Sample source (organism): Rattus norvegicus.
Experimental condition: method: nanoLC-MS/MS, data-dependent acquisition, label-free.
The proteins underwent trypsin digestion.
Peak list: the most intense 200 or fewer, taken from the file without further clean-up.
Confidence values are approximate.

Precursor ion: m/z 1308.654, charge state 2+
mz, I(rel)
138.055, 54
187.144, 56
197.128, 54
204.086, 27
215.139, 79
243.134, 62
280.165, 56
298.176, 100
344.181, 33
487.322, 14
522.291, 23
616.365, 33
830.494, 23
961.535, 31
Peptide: LTTIELSDDFDEYIMTIEQVIK (confidence 0.60)
Annotation: 187.144 is a2 | 197.128 is b2-H2O | 215.139 is b2 | 243.134 is int IE | 298.176 is b3-H2O | 344.181 is int TIE | 487.322 is y4 | 616.365 is y5 | 830.494 is y7 | 961.535 is y8